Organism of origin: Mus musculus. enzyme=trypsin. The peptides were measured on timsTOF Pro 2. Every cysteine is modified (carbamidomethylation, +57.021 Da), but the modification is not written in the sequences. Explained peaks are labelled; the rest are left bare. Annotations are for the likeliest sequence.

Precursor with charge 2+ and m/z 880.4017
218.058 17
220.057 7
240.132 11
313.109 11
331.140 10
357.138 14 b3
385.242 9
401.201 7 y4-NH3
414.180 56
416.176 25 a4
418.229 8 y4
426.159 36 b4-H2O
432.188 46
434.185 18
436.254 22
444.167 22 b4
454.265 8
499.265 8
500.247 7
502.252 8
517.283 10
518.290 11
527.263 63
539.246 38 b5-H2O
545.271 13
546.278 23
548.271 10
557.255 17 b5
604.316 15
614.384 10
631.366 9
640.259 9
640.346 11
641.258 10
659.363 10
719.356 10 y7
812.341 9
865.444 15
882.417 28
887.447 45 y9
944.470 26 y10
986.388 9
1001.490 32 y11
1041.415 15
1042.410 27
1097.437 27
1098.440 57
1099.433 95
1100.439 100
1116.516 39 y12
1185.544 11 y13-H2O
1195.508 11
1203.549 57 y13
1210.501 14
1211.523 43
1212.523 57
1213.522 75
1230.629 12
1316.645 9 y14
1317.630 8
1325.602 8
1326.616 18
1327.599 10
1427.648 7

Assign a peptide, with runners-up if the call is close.
(ac)-AENSLSDGGPADSVEAAK - 0.99

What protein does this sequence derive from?
Nucleosome assembly protein 1-like 4 (Nap1l4, Q78ZA7), residues 2 to 19.

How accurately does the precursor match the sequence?
The deviation from the calculated m/z of 880.4027 is -1.1 ppm.

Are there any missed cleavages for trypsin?
Zero missed sites.

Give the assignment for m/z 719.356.
The ion y7 accounts for m/z 719.356: the last 7 residues (DSVEAAK), charge 1+.